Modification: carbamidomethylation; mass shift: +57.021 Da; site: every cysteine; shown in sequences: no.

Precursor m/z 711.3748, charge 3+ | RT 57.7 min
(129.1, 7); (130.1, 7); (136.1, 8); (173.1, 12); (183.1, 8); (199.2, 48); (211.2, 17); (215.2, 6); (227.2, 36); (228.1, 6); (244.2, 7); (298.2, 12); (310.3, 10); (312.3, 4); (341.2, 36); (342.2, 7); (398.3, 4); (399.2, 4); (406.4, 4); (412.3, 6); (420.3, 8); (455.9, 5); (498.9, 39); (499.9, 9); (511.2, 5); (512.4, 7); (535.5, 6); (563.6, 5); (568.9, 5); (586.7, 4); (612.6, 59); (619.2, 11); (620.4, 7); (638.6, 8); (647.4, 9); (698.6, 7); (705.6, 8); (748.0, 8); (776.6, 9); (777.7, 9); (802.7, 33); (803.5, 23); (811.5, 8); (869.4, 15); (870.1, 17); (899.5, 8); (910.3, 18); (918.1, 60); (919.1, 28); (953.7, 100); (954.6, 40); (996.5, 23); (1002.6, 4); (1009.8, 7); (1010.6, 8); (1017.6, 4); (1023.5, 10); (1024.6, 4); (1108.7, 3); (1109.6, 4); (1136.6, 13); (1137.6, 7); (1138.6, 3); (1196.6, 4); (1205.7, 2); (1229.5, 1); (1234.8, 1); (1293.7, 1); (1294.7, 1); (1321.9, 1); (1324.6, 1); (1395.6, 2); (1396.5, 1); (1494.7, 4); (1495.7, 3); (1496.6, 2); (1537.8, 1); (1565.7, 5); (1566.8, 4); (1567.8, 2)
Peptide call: IIAPPERDMLPSEGDVAPPK
Assignment confidence: secure
Competing matches: none in contention
Mods: none | Elemental formula: C94H154N24O30S | Precursor error: +2.0 ppm | Bond coverage: 10 of 19 | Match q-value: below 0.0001 | Protein match: Capping protein inhibiting regulator of actin like (Cracdl, E9Q3M9) | Residues: 477-496 | Organism: Mus musculus
Explained peaks: y1-H2O+ at 129.1; a2+ at 199.2; b2+ at 227.2; y2+ at 244.2; b3+ at 298.2; y3+ at 341.2; y4+ at 412.3; y10++ at 498.9; y5+ at 511.2; b9++ at 512.4; b10++ at 568.9; y17+++ at 612.6; b15++ at 811.5; y16++ at 869.4; y9+ at 899.5; y17++ at 918.1; y18++ at 953.7; y10+ at 996.5; b9+ at 1023.5; b9+ 13C at 1024.6; y11+ at 1109.6; b10+ at 1136.6; b10+ 13C at 1137.6; y14-NH3+ at 1494.7; y14-NH3+ 13C at 1495.7

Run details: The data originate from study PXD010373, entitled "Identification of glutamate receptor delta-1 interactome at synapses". The sample derives from Mus musculus. Conditions of this sample: strain: Swiss; material: brain synaptic membrane fraction; time: postnatal day 15; extract: immunoprecipitation, on-bead tryptic digest. The digest was prepared with trypsin. Acquisition: HCD on Orbitrap Fusion Lumos. The fragment scans are low resolution (about ±0.5 m/z).